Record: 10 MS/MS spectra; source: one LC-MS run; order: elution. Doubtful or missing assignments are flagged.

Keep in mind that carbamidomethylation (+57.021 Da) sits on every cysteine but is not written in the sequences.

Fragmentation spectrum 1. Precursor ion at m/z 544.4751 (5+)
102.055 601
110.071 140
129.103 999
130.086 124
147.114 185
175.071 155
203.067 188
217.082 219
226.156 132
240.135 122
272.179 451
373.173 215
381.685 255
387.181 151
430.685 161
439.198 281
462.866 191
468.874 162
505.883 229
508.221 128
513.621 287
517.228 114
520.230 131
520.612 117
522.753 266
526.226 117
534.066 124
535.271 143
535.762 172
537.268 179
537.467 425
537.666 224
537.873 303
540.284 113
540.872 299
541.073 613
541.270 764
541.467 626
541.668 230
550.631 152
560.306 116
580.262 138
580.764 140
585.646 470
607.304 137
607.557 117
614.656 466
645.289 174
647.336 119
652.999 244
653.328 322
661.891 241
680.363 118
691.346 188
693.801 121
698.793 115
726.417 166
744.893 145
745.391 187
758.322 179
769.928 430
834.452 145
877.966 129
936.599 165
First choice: KKESSSDDSSESEEEKPAPKPVLSK - secure, 99%
Chemical formula: C113H188N30O47
Share of listed intensity explained: 68%
Bonds covered: 13 of 24
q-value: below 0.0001
Measured neutral mass: 2717.339 Da
Annotated peaks: Imm-E (102.06), b2²⁺ (129.10), y1-NH3 (130.09), y1 (147.11), int. SS (175.07), int. SD (203.07), int. ES (217.08), int. KP (226.16), y5²⁺ (272.18), b7-NH3²⁺ (373.17), b7²⁺ (381.69), b8-NH3²⁺ (430.69), b8²⁺ (439.20), y14³⁺ (513.62), b10-H2O²⁺ (517.23), b10²⁺ (526.23), precursor-H2O⁵⁺ (540.87), precursor-NH3⁵⁺ (541.07), precursor-NH3⁵⁺ M+1 (541.27), precursor-NH3⁵⁺ M+2 (541.47), precursor-NH3⁵⁺ M+3 (541.67), b5 (560.31), y16³⁺ (585.65), y17³⁺ (614.66), b6 (647.34), y18³⁺ (653.00), y18³⁺ M+1 (653.33), y12²⁺ (661.89), y19³⁺ (691.35), b13²⁺ (698.79), y13²⁺ (726.42), y14²⁺ (769.93), y15²⁺ (834.45), y16²⁺ (877.97), y9 (936.60)

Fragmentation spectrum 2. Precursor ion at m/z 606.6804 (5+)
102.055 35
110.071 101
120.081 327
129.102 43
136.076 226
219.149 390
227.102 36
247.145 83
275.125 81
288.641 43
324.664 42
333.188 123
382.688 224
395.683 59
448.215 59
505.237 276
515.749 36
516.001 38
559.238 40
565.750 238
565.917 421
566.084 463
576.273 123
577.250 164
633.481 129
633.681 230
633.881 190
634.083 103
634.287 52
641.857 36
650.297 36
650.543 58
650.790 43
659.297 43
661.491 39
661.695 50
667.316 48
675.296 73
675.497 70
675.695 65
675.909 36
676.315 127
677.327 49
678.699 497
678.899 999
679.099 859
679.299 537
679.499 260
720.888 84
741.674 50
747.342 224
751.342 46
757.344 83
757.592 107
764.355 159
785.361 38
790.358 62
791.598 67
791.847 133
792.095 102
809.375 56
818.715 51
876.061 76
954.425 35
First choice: HHGSTGVNPGIDTHNQQHGTTGGYAGDTGR - probable, 90%
Chemical formula: C123H185N45O46
Share of listed intensity explained: 20%
Bonds covered: 10 of 29
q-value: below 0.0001
Measured neutral mass: 3028.366 Da
Annotated peaks: Imm-H (110.07), Imm-Y (136.08), b2 (275.13), y6²⁺ (288.64), y3 (333.19), b8²⁺ (395.68), y4 (448.22), y5 (505.24), b6-H2O (559.24), y6 (576.27), b6 (577.25), b7 (676.32), y22³⁺ (747.34), b23³⁺ (764.36), y23³⁺ (785.36), b8 (790.36), y10 (954.43)

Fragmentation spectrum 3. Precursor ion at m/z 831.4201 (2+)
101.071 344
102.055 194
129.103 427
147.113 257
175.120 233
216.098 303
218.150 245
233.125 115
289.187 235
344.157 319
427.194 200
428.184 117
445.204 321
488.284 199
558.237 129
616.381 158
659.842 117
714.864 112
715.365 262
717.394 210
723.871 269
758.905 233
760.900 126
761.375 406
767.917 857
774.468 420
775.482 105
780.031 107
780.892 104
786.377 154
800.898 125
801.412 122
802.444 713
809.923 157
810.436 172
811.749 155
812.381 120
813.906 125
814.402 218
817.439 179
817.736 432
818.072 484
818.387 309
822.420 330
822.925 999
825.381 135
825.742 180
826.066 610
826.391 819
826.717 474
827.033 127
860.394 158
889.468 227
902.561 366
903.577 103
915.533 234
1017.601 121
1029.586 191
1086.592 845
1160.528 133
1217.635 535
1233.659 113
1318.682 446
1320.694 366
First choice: TNQTMGNIGEKAQAAK - secure, 99%
Chemical formula: C67H116N22O25S
Share of listed intensity explained: 41%
Bonds covered: 12 of 15
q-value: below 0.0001
Measured neutral mass: 1660.826 Da
Annotated peaks: Imm-Q (101.07), Imm-E (102.06), y1-H2O (129.10), y1 (147.11), b2 (216.10), y2 (218.15), y3 (289.19), b3 (344.16), b4-H2O (427.19), b4 (445.20), y5 (488.28), b5-H2O (558.24), y6 (616.38), y13²⁺ (659.84), y14-H2O²⁺ (714.86), y14-NH3²⁺ (715.37), y14²⁺ (723.87), y15²⁺ (780.89), y8 (802.44), precursor-H2O²⁺ (822.42), b8 (860.39), y9 (915.53), y11 (1086.59), y12 (1217.64), y13 (1318.68)

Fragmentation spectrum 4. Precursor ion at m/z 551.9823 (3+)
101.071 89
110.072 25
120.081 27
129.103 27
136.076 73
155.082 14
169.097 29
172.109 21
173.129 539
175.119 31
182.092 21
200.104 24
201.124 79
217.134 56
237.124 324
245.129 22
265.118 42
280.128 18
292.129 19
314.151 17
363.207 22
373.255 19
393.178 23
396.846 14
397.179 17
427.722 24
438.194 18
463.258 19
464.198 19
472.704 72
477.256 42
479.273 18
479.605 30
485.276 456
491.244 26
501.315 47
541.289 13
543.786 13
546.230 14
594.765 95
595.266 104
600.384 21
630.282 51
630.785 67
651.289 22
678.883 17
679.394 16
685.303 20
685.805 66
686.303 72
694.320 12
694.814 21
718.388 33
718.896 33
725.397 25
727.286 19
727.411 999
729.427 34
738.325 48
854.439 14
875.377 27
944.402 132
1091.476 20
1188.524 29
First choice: SIPVRKEDEVQVVR - secure, 99%
Chemical formula: C71H124N22O23
Share of listed intensity explained: 55%
Bonds covered: 7 of 13
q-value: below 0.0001
Measured neutral mass: 1652.925 Da
Annotated peaks: Imm-Q (101.07), a2 (173.13), y1 (175.12), b2 (201.12), y3 (373.26), b8²⁺ (463.26), y12³⁺ (485.28), y4 (501.32), y5 (600.38), y11²⁺ (678.88), y12-NH3²⁺ (718.90), int. PVRKED (725.40), y12²⁺ (727.41), y6 (729.43)

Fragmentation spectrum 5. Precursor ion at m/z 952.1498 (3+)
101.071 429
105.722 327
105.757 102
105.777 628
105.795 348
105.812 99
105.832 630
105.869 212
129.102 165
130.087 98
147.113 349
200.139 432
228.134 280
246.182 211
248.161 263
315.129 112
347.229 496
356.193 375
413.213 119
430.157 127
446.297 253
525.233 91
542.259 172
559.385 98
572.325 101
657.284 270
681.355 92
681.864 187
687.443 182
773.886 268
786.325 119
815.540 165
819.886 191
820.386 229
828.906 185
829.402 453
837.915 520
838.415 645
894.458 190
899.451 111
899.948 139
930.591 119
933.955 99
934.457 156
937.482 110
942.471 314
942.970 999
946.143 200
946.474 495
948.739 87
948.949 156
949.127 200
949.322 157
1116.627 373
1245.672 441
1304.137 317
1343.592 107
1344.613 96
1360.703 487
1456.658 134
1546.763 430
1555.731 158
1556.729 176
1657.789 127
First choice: NEQAGLVGHRDVTDVTGDRGVTVTETK - uncertain, 60%
Measured neutral mass: 2853.428 Da
Annotated peaks: Imm-Q (101.07), y1-H2O (129.10), y1-NH3 (130.09), y1 (147.11), y2 (248.16), y13²⁺ (681.86), b16-H2O²⁺ (837.92), b16-NH3²⁺ (838.42), precursor-H2O³⁺ (946.14), precursor-NH3³⁺ (946.47), b25²⁺ (1304.14)

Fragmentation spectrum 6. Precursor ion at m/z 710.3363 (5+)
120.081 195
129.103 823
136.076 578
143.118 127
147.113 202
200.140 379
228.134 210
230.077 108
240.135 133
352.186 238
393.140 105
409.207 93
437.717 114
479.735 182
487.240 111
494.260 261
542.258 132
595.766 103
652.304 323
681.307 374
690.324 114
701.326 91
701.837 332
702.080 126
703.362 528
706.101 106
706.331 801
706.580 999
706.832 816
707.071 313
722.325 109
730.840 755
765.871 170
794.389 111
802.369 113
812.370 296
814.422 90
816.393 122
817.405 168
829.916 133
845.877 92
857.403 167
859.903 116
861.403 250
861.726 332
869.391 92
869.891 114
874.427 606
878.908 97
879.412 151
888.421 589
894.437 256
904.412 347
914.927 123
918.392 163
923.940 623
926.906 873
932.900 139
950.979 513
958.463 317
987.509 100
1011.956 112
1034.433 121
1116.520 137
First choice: EKETNGDTTGIAVDGGGVAGSTQVIAEEDYDHRR - probable, 90%
Chemical formula: C145H231N45O59
Share of listed intensity explained: 28%
Bonds covered: 11 of 33
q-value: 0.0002
Measured neutral mass: 3546.645 Da
Annotated peaks: Imm-Y (136.08), int. GVA (228.13), int. DGG (230.08), b2-H2O (240.14), y9²⁺ (595.77), y10²⁺ (652.30), y11²⁺ (701.84), y20³⁺ (706.33), y12²⁺ (765.87), y13²⁺ (816.39), y14²⁺ (859.90), y6 (861.40), y15-H2O²⁺ (879.41), y15²⁺ (888.42), y16-H2O²⁺ (914.93), y16²⁺ (923.94), y21²⁺ (1116.52)
Probably mixed in: KEYDRIYDYDVYNDLGNPDKSEK/4 at m/z 710.58, with y1 (147.11), y6 (703.36), y7 (817.41), y8 (874.43), y9 (987.51)

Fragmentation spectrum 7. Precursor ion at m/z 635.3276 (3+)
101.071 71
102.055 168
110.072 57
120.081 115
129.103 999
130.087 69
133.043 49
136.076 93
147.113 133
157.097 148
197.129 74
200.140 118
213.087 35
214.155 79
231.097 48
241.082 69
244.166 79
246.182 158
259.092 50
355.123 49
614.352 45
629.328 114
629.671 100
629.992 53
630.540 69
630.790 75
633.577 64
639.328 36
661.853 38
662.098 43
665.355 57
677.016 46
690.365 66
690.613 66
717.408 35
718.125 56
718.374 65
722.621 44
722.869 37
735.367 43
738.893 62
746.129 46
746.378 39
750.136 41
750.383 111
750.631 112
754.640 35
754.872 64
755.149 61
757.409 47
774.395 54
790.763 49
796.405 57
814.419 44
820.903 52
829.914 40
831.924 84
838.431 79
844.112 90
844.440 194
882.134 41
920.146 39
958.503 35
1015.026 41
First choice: QLADFDQQQIKVEDVK - probable, 90%
Chemical formula: C83H134N22O29
Share of listed intensity explained: 42%
Bonds covered: 6 of 15
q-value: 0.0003
Measured neutral mass: 1902.961 Da
Annotated peaks: a1 (101.07), Imm-E (102.06), Imm-F (120.08), y1-H2O (129.10), y1-NH3 (130.09), y1 (147.11), a2 (214.16), y2 (246.18), precursor-H2O³⁺ (629.33), y11²⁺ (665.36), y12²⁺ (738.89), y13²⁺ (796.41), b14-H2O²⁺ (820.90), b14²⁺ (829.91), y14²⁺ (831.92)

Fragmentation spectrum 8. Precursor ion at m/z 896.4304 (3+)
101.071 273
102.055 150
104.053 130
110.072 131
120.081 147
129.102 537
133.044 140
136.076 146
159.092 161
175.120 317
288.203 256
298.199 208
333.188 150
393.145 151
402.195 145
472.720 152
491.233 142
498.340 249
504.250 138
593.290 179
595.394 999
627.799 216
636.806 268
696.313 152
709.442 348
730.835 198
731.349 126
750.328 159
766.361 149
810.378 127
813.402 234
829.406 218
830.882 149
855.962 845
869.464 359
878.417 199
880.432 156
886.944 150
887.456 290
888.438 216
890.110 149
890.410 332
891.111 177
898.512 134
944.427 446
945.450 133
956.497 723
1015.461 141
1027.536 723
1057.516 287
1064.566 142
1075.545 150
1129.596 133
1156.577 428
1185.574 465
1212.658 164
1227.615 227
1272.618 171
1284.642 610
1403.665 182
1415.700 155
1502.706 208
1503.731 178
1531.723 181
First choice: MNRPSSGVDLQSMGAEASCNPPILR - secure, 99%
Chemical formula: C109H183N35O38S3
Share of listed intensity explained: 64%
Bonds covered: 17 of 24
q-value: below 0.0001
Measured neutral mass: 2686.269 Da
Annotated peaks: Imm-Q (101.07), Imm-E (102.06), Imm-M (104.05), Imm-C(cam) (133.04), y1 (175.12), y2 (288.20), y5²⁺ (298.20), b3 (402.20), b9²⁺ (472.72), y4 (498.34), b11²⁺ (593.29), y5 (595.39), b12-H2O²⁺ (627.80), b12²⁺ (636.81), y6 (709.44), b14²⁺ (730.84), b15²⁺ (766.36), b8 (829.41), b16²⁺ (830.88), y7 (869.46), precursor-H2O³⁺ (890.41), b9 (944.43), y8 (956.50), y9 (1027.54), b10 (1057.52), y10 (1156.58), b11 (1185.57), y11 (1227.62), b12 (1272.62), y12 (1284.64), b13 (1403.67), y13 (1415.70), y14 (1502.71), b15 (1531.72)

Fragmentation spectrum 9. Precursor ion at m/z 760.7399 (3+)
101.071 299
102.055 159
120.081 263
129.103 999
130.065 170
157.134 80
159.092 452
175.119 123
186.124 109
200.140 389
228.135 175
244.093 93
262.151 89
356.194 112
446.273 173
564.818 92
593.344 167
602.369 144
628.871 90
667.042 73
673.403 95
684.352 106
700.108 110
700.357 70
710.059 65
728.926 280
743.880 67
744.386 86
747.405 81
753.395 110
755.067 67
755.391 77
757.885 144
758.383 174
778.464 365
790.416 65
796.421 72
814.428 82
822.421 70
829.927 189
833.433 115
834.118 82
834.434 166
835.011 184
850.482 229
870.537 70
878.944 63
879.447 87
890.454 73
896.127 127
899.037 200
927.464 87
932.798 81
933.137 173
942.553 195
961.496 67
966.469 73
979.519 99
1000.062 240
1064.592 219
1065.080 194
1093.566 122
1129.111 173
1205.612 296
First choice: GKLEKLFDQQNEGSIFAISR - probable, 90%
Chemical formula: C101H162N28O32
Share of listed intensity explained: 20%
Bonds covered: 9 of 19
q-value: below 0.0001
Measured neutral mass: 2279.198 Da
Annotated peaks: Imm-Q (101.07), Imm-E (102.06), Imm-F (120.08), y1 (175.12), b2 (186.12), y2 (262.15), y4 (446.27), y5 (593.34), b13²⁺ (744.39), precursor-NH3³⁺ (755.07), y8 (850.48), y9 (979.52), y10 (1093.57)

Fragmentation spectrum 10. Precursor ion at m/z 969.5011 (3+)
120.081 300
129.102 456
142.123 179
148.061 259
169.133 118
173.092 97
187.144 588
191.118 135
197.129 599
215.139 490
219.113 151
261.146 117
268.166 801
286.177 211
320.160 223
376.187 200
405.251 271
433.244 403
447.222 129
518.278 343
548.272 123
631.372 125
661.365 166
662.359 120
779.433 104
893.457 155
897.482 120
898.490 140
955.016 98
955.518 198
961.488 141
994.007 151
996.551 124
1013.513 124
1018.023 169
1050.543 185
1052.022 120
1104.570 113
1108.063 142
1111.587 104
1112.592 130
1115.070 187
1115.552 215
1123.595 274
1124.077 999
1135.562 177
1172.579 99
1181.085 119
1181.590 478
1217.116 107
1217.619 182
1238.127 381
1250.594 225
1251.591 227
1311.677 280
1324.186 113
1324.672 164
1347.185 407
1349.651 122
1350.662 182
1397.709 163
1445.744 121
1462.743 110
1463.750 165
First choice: ITAFLDPDGWKTVLVDNQDFLKELE - secure, 99%
Chemical formula: C134H204N30O42
Share of listed intensity explained: 51%
Bonds covered: 14 of 24
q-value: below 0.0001
Measured neutral mass: 2905.481 Da
Annotated peaks: Imm-F (120.08), y1 (148.06), int. TA (173.09), a2 (187.14), int. AF-CO (191.12), b2-H2O (197.13), b2 (215.14), int. AF (219.11), y2 (261.15), b3-H2O (268.17), b3 (286.18), int. TAF (320.16), int. FLD (376.19), a4 (405.25), b4 (433.24), int. AFLD (447.22), y4 (518.28), y5 (631.37), b6 (661.37), y7 (893.46), y19-NH3²⁺ (1115.07), y9 (1135.56), y20-NH3²⁺ (1172.58), y20²⁺ (1181.09), y10 (1250.59), y10 M+1 (1251.59), y11 (1349.65), y11 M+1 (1350.66), y12 (1462.74), y12 M+1 (1463.75)

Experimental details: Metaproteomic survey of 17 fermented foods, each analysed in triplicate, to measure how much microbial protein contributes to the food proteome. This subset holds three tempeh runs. Sample conditions: material: tempeh; extract: SDS lysate, S-Trap tryptic peptides. Digest: trypsin. Instrument and fragmentation method: Orbitrap Exploris 480, HCD.